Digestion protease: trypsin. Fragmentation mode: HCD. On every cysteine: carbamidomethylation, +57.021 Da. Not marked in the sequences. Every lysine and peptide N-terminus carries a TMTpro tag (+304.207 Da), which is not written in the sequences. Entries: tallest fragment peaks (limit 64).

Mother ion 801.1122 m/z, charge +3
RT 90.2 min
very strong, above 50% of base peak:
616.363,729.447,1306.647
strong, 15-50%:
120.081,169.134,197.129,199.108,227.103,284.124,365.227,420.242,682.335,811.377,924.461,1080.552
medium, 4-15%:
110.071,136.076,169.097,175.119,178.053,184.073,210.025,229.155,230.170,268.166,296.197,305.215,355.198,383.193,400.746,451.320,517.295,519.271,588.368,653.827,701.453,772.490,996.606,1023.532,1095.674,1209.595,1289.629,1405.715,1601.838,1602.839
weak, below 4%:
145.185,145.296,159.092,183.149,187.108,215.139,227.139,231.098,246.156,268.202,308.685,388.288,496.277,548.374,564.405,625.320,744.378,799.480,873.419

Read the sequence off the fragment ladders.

From precursor m/z 801.1122 and charge 3+, the neutral mass comes to 2400.315 Da.

The y series goes from the C-terminus, and its starting value is water plus a proton (19.018):
y1 175.119: +156.101 = R
y2 246.156: +71.037 = A
y4 519.271: +273.115 = a mass that would fit C(+57.02) + L/I, or S + W
y5 682.335: +163.064 = Y
y6 811.377: +129.042 = E
y7 924.461: +113.084 = L/I
y8 1023.532: +99.071 = V
y9 1080.552: +57.020 = G
y10 1209.595: +129.043 = E
y11 1306.647: +97.052 = P
y12 1405.715: +99.068 = V
y14 1601.838: +196.123 = a mass that would fit P + V
Between the last y ion and the whole peptide (MH+): 799.48 = a gap, left open

Stepping through the b ions from the N-terminus, beginning from a proton (1.007):
b1 420.242: +419.235 = D with the terminal +304.21
b2 517.295: +97.053 = P
b3 616.363: +99.068 = V
b4 729.447: +113.084 = L/I
b(n) 996.606: +267.159 = a gap, left open
b(n) 1095.674: +99.068 = V

Given the precursor mass, the b ion at 729.447 and the y ion at 1601.838 break bonds that are 71.04 apart: A

Together the steps give DPVLA[196.123 Da]VPEGVLEY[273.115 Da]AR, with each open stretch written as its mass. I and L are not distinguished.

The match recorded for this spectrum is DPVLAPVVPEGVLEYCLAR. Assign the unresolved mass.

- PV: calculated 196.121, observed 196.123
- C[+57.0215]L: calculated 273.115, observed 273.115
Whole peptide: calculated 2400.305 Da, measured 2400.315.

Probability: 0.99
Interpreted peaks: 136.076 [Y immonium] | 169.097 [AP internal] | 169.134 [PV-28 internal] | 175.119 [y1] | 197.129 [PV internal] | 199.108 [PE-28 internal] | 227.103 [PE internal] | 246.156 [y2] | 268.166 [APV internal] | 284.124 [PEG internal] | 296.197 [PVV internal] | 305.215 [tag ion] | 383.193 [VPEG internal] | 420.242 [b1] | 496.277 [PEGVL internal] | 517.295 [b2] | 519.271 [y4] | 588.368 [a3] | 616.363 [b3] | 625.320 [PEGVLE internal] | 653.827 [y11(2+)] | 682.335 [y5] | 701.453 [a4] | 729.447 [b4] | 744.378 [y13-17(2+)] | 811.377 [y6] | 924.461 [y7] | 996.606 [b7] | 1023.532 [y8] | 1080.552 [y9] | 1095.674 [b8] | 1209.595 [y10] | 1289.629 [y11-17] | 1306.647 [y11] | 1405.715 [y12] | 1601.838 [y14] | 1602.839 [y14 iso1]